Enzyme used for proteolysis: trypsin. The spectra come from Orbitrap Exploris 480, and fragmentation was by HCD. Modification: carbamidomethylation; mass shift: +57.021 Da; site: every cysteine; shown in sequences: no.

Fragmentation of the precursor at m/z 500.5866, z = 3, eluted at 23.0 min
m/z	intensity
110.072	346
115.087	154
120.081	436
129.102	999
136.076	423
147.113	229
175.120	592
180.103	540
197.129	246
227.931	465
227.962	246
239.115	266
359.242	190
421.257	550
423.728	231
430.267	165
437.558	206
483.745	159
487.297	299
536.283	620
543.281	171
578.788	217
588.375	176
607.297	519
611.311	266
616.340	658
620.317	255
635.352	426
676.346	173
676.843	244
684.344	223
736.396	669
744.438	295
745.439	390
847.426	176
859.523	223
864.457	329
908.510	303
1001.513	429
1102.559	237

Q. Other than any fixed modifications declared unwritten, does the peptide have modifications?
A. Yes; oxidation on M2.

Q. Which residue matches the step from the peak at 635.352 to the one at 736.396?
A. Peak-to-peak difference 101.044; matches threonine (T), residue mass 101.048.

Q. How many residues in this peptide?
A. Residues: 12.

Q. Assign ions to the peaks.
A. 175.12 [y1+ +R]; 421.26 [y3+ +FV]; 536.28 [y4+ +D]; 635.35 [y5+ +V]; 736.40 [y6+ +T]; 864.46 [y7+ +Q]; 1001.51 [y8+ +H]; 1102.56 [y9+ +T]; 620.32 [y10++ +H]; 847.43 [y7-NH3+]; 423.73 [y7-H2O++]; 543.28 [y9-NH3++]; 611.31 [y10-H2O++]; 197.13 [b2-CH4SO+]; 239.12 [int(HT)]; 110.07 [Imm-H]; 120.08 [Imm-F]

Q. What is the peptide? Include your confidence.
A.
1. LM[Oxidation]HTHQTVDFVR, probability 0.99
Probable co-eluting peptide: KQDAFYKEQLAR [z=3] - 359.24 [y3+]; 487.30 [y4+]; 616.34 [y5+]; 744.44 [y6+]